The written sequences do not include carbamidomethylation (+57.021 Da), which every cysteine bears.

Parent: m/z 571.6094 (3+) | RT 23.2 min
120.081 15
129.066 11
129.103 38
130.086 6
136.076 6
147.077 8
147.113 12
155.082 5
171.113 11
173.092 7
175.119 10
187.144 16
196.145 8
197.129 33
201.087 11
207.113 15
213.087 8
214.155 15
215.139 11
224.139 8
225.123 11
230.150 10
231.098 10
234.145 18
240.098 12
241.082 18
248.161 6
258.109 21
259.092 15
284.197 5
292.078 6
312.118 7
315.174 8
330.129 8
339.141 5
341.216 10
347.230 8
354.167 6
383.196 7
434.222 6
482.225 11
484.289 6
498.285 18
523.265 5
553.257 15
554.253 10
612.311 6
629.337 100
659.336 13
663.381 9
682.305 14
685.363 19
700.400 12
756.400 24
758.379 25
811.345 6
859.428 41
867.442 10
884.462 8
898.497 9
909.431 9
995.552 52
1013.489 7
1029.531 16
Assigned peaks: y1 147.113; y2 234.145; y3 347.230; y4 484.289; y6 685.363; y7 756.400; y8 884.462; y1-H2O 129.103; y1-NH3 130.086; y8-NH3++ 434.222; b2-H2O 224.139; b2-NH3 225.123; b3-NH3 354.167; b4-H2O 482.225; b5-H2O 553.257; b6-H2O 682.305; b7-H2O 811.345; a2 214.155; internal EEA-H2O 312.118; internal EEA 330.129; internal NSH 339.141
First choice: QLEEAEEQANSHLSK
P(correct): 0.98
Calculated mass: 1711.8013 Da
Precursor error: +3.0 ppm
Bonds covered: 7 of 14
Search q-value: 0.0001
Precursor neutral mass: 1711.806 Da
Order not shown by the fragments: Q1-E7, N10-S11

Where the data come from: The peptides come from proteins digested with trypsin. The fragmentation method was HCD.